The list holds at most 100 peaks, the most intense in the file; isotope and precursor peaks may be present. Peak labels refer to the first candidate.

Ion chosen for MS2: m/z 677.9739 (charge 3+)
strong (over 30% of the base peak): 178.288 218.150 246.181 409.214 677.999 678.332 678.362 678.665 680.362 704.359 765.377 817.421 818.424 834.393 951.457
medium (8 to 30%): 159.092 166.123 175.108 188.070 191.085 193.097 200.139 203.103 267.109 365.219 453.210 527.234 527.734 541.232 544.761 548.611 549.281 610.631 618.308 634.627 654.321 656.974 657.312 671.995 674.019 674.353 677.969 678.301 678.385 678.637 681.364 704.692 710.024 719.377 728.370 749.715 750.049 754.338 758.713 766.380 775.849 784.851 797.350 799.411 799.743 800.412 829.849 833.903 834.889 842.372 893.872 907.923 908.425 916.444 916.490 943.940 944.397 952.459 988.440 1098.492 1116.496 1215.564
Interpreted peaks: 159.092 [immonium W]; 191.085 [a2]; 246.181 [y2]; 541.232 [b10²⁺]; 544.761 [y8²⁺]; 618.308 [y5]; 677.969 [p³⁺]; 678.301 [p³⁺ isotope]; 765.377 [y6]; 766.380 [y6 isotope]; 833.903 [y14²⁺]; 893.872 [b15²⁺]; 944.397 [b9]; 951.457 [y7]; 952.459 [y7 isotope]
Putative peptide: MSM[+15.9949]GHEVVGHWFNEEVK (prob. 0.45) or M[+15.9949]SMGHEVVGHWFNEEVK (prob. 0.40)
The doubt is over which residue is modified.

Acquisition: The sample was taken from Escherichia coli. Experimental condition: run type: fraction series; strain: K12; material: affinity pull-down eluate from cell lysate; genotype: SPA-tagged nusG; treatment: anti-FLAG pull-down, bait NusG; extract: sulfo-SDA crosslinked tryptic peptides, peptide size exclusion fraction; fraction: SEC fraction 08. Proteolysis was carried out with trypsin. The mass spectrometer used for acquisition was Orbitrap Fusion Lumos.